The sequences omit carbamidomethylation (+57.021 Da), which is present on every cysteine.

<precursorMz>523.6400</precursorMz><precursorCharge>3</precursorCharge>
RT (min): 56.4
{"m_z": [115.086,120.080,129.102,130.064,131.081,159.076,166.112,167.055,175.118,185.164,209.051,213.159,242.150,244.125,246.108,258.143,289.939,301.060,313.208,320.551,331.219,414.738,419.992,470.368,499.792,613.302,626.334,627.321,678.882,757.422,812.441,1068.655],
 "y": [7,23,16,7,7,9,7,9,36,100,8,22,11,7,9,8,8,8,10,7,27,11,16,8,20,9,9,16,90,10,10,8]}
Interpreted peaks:
131.081	int SA-CO
159.076	int SA
166.112	y2(2+)
175.118	y1
185.164	a2
213.159	b2
242.150	int GLA
246.108	int SAS
258.143	int VSA
313.208	y2-H2O
331.219	y2
414.738	y7(2+)
499.792	y9(2+)
626.334	y5-H2O
627.321	y5-NH3
678.882	y13(2+)
757.422	y6
Likeliest peptide: LVSASIGLAIPTDRR
Certainty: probable
Mods: none; Chemical formula: C68H121N21O21; Mass error: -4.1 ppm; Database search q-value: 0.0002; Protein: Pyruvoyl-dependent arginine decarboxylase AaxB (pdaD, A0A0K2GIA2); Protein's organism: Nitrospira moscoviensis

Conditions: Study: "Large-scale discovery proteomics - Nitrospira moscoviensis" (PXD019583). Sample: Nitrospira moscoviensis. Conditions of this sample: run type: fraction series; strain: M-1; genome: NZ_CP011801.1; material: cells; medium: NOB mineral salts medium with nitrite; setting: membrane bioreactor, steady state; extract: soluble protein fraction, high pH reversed-phase fractionated; fraction: high pH fraction 7. Digestion protease: trypsin. Note that the instrument was Q Exactive.